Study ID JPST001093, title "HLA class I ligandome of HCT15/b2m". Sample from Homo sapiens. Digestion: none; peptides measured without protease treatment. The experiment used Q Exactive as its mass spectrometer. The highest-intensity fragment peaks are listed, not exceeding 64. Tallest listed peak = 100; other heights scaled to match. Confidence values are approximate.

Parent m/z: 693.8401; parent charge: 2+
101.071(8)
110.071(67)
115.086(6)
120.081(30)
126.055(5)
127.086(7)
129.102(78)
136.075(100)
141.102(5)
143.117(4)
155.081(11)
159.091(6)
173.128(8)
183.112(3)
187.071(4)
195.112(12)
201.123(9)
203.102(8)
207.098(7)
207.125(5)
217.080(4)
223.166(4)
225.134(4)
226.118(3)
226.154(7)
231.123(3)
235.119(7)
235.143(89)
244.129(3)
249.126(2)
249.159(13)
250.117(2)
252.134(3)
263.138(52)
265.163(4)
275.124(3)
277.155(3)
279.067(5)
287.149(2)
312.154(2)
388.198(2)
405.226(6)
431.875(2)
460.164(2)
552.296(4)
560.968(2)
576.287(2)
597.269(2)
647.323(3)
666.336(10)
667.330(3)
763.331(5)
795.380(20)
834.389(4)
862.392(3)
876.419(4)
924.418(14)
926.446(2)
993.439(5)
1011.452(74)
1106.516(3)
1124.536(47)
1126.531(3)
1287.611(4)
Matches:
1. VYISEENFRVM	0.99
Modifications: none; Molecular formula: C62H95N15O19S; Monoisotopic mass: 1385.6649 Da; Explained intensity: 61%; Backbone bonds with an ion: 8 of 10; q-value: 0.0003; Organism: Homo sapiens; Neutral mass: 1385.666 Da; Order not fixed by the main ion series: V1-Y2, V10-M11
Assignments: 249.126 y2; 405.226 y3; 552.296 y4; 666.336 y5; 795.380 y6; 924.418 y7; 1011.452 y8; 1124.536 y9; 263.138 b2; 388.198 y3-NH3; 993.439 y8-H2O; 1106.516 y9-H2O; 235.143 a2; 173.128 internal IS-CO; 183.112 internal IS-H2O; 201.123 internal IS; 217.080 internal SE; 249.159 internal YI-CO; 277.155 internal YI; 460.164 internal SEEN; 120.081 immonium F; 136.075 immonium Y